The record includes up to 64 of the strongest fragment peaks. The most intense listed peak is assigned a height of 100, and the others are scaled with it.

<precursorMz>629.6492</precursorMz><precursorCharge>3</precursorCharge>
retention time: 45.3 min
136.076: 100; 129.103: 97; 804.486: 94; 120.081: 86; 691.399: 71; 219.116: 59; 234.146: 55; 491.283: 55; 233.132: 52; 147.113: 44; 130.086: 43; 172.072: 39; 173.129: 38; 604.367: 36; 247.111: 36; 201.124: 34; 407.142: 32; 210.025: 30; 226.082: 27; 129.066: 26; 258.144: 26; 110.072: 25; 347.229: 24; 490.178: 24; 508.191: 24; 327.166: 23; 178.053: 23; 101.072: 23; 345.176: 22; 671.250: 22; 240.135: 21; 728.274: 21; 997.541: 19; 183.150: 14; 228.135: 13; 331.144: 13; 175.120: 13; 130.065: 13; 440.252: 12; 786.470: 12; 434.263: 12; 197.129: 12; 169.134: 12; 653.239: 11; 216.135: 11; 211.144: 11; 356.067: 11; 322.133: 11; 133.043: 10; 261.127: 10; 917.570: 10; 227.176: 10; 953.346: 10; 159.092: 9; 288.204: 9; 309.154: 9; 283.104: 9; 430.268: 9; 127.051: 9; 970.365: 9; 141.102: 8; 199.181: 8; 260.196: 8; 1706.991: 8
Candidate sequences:
1) M[Oxidation]VC[Carbamidomethyl]TYGNQILSLGSLSK: almost certain, 99%
Molecular formula: C80H135N21O27S2 | Mass error: -1.1 ppm | Bonds covered: 14 of 16 | Neutral mass: 1885.926 Da | Order not shown by the fragments: M1-V2, N7-Q8
Annotation:
y1	147.11
y2	234.15
y3	347.23
y4	434.26
y5	491.28
y6	604.37
y7	691.40
y8	804.49
y9	917.57
b2	247.11
b3	407.14
b4	508.19
b5	671.25
b6	728.27
y1-H2O	129.10
y1-NH3	130.09
y2-H2O	216.14
y8-H2O	786.47
b4-H2O	490.18
b5-H2O	653.24
b8-NH3	953.35
a2	219.12
GN internal	172.07
LS-CO internal	173.13
IL-CO internal	199.18
LS internal	201.12
IL internal	227.18
SLG-H2O internal	240.14
SLG internal	258.14
SLGS internal	345.18
Q immonium	101.07
C(cam) immonium	133.04
Y immonium	136.08

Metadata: Sampled organism(s): Homo sapiens. Conditions of this sample: material: ejaculated spermatozoa. The enzyme used for digestion was trypsin. For these spectra the fragmentation method was HCD.